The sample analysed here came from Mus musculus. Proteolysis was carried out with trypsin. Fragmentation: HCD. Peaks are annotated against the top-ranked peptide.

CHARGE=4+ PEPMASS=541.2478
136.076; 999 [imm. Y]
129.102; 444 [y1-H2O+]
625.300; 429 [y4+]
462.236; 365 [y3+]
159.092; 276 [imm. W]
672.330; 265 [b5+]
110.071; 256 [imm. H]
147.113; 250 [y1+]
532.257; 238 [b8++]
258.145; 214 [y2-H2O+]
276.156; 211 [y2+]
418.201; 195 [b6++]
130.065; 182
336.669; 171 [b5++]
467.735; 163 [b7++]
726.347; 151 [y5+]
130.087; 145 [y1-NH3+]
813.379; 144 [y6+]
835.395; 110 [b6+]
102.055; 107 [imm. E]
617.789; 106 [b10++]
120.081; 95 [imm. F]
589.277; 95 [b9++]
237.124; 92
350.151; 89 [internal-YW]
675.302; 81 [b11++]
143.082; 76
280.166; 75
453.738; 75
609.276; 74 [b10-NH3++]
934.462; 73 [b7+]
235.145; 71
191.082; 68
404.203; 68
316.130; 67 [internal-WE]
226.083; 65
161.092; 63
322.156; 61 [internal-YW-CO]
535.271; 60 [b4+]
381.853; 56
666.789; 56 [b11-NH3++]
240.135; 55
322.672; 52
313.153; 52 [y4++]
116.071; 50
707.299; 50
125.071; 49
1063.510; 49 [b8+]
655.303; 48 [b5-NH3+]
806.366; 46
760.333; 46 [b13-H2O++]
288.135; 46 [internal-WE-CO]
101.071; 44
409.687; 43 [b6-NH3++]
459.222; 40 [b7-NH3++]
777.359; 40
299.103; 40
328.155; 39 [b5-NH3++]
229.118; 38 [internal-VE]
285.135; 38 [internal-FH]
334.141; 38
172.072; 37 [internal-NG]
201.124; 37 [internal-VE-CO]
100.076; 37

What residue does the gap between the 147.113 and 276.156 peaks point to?
That is a gap of 129.043, so it matches glutamate (E) (residue mass 129.043).

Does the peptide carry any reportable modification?
Yes, report carbamidomethylation on C2.

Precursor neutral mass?
2160.962 Da = 4 × (m/z − 1.00728).

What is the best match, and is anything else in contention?
KC(+57.02)VFHYVENGDSTYWEK
Conf.: 99%
Competing matches: none in contention

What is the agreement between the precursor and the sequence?
Theoretical m/z 541.2466; mass error +2.1 ppm.

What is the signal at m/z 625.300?
Peak at m/z 625.300, assigned y4+: the last 4 residues (YWEK), charge 1+.